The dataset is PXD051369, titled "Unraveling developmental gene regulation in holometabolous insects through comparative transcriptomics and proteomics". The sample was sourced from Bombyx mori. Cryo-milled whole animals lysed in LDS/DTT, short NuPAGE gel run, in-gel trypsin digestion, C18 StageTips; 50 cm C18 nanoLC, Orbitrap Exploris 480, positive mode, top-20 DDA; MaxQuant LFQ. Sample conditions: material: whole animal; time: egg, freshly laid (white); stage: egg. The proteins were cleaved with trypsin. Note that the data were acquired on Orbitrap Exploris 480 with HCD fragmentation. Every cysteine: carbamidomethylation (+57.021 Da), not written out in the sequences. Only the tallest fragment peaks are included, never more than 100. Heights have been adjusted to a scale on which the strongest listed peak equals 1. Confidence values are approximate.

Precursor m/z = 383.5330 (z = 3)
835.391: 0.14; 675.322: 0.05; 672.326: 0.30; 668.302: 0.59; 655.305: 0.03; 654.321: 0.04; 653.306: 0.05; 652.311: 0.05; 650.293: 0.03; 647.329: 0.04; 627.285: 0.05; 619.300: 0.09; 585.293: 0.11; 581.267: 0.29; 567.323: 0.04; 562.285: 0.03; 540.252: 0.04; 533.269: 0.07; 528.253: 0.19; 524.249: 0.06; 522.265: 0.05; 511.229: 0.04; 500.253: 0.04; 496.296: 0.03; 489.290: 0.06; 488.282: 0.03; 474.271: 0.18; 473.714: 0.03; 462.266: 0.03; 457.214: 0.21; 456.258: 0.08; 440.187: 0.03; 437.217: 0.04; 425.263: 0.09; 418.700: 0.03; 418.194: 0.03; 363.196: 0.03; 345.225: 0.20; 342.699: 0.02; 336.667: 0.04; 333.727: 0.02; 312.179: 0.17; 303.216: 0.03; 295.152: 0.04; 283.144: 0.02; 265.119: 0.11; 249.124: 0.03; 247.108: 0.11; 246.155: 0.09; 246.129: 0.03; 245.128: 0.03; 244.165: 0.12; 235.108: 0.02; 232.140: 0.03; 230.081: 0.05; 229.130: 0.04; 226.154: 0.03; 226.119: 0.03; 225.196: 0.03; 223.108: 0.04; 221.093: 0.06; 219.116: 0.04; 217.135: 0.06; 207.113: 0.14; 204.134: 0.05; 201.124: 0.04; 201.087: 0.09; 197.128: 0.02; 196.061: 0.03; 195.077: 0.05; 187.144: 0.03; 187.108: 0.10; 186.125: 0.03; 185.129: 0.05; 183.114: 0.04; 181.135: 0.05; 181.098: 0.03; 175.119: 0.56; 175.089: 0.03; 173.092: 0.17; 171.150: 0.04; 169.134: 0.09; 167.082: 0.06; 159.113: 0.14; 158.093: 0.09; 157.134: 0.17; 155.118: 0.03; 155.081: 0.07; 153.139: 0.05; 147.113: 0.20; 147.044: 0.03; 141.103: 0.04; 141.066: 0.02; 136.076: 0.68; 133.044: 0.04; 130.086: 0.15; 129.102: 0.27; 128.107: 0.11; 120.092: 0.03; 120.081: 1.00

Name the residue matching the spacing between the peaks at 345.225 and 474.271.
Difference 129.046, in line with glutamate (E) (residue mass 129.043).

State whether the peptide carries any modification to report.
No, there is none to report.

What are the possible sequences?
QRGDAFEVAR
Match probability: 0.99

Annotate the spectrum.
* 120.081 = immonium F
* 158.093 = y1-NH3
* 175.119 = y1
* 229.130 = y2-NH3
* 246.155 = y2
* 345.225 = y3
* 440.187 = b4-NH3
* 456.258 = y4-H2O
* 457.214 = b4
* 474.271 = y4
* 511.229 = b5-NH3
* 528.253 = b5
* 647.329 = a6
* 675.322 = b6

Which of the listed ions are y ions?
y1, y2, y3 and y4.

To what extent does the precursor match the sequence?
The mass error is +3.3 ppm, as the calculated m/z is 383.5317.

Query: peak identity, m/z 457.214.
m/z: 457.214 | Ion: b4 | Description: the first 4 residues (QRGD), charge 1+